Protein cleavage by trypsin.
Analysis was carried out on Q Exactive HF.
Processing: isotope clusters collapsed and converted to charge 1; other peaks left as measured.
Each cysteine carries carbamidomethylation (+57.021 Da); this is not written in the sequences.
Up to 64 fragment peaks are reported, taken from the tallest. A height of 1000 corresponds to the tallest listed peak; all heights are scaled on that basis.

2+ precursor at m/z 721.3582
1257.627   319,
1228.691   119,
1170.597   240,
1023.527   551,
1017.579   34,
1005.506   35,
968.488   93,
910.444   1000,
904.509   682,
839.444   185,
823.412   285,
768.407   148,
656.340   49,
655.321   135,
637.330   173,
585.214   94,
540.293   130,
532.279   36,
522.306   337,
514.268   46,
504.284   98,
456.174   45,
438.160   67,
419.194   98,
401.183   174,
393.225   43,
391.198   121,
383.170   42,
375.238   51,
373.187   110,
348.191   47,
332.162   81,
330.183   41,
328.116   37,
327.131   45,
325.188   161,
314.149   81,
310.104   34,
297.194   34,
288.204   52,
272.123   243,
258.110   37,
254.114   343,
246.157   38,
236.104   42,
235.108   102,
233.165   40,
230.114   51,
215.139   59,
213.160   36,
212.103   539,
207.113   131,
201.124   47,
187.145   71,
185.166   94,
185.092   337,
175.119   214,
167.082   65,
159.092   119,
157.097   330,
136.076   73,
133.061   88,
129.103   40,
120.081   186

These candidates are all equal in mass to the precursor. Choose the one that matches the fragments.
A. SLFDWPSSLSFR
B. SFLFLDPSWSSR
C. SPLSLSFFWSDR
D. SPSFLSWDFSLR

Candidate D. Counting the matched b and y ions gives 4 for A, 3 for B, 3 for C and 14 for D.

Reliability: 0.99
Ions assigned: 120.081 (imm(F)), 157.097 (a2+), 159.092 (imm(W)), 167.082 (b2-H2O+), 175.119 (y1+), 185.092 (b2+), 201.124 (int. LS), 207.113 (int. SF-CO), 235.108 (int. SF), 254.114 (b3-H2O+), 272.123 (b3+), 288.204 (y2+), 314.149 (int. PSF-H2O), 330.183 (int. SFL-H2O), 332.162 (int. PSF), 348.191 (int. SFL), 375.238 (y3+), 391.198 (a4+), 401.183 (b4-H2O+), 419.194 (b4+), 504.284 (a5+), 514.268 (b5-H2O+), 522.306 (y4+), 532.279 (b5+), 637.330 (y5+), 823.412 (y6+), 910.444 (y7+), 1023.527 (y8+), 1170.597 (y9+), 1257.627 (y10+)